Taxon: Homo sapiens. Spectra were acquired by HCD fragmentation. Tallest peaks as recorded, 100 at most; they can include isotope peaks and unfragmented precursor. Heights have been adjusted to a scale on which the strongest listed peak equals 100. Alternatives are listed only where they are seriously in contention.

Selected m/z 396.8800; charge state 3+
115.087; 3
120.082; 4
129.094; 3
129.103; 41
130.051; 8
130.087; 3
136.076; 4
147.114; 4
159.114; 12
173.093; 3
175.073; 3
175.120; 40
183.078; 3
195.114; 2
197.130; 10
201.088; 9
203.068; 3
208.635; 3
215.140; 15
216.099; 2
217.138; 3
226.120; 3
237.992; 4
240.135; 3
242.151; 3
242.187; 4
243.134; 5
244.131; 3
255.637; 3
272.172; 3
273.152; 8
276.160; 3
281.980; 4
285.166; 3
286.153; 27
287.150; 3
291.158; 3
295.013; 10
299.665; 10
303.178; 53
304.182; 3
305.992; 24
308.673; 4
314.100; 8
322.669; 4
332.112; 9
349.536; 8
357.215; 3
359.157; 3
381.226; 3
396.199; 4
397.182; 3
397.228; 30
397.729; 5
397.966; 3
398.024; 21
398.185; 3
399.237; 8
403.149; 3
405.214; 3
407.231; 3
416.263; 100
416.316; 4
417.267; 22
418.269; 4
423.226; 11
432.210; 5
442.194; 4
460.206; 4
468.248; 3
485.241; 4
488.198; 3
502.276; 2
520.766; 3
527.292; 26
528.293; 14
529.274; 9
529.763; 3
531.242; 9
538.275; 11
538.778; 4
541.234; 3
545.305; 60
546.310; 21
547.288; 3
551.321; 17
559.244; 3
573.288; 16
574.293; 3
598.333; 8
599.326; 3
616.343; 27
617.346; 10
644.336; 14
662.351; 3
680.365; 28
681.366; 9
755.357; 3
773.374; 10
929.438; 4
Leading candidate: LKDSEAELQR (fairly confident, 90%)
Calculated mass: 1187.6146 Da | Error: +3.0 ppm
Peak identities:
173.093	int(EA-CO)
175.073	int(DS-CO)
175.120	y1+
183.078	int(EA-H2O)
201.088	int(EA)
203.068	int(DS)
208.635	y3++
215.140	int(EL-CO)
242.151	int(LQ)
242.187	b2+
243.134	int(EL)
244.131	int(KD)
285.166	y2-H2O+
286.153	y2-NH3+
287.150	b5++
299.665	y5-H2O++
303.178	y2+
304.182	y2+ M+1
308.673	y5++
314.100	int(DSE-H2O)
322.669	b6++
332.112	int(DSE)
357.215	b3+
399.237	y3-NH3+
403.149	int(DSEA)
416.263	y3+
417.267	y3+ M+1
418.269	y3+ M+2
460.206	int(KDSE)
527.292	y4-H2O+
528.293	y4-H2O+ M+1
529.274	y9-H2O++
529.763	y9-NH3++
538.275	y9++
538.778	y9++ M+1
545.305	y4+
546.310	y4+ M+1
573.288	b5+
574.293	b5+ M+1
598.333	y5-H2O+
616.343	y5+
617.346	y5+ M+1
644.336	b6+
755.357	b7-H2O+
773.374	b7+
929.438	y8-H2O+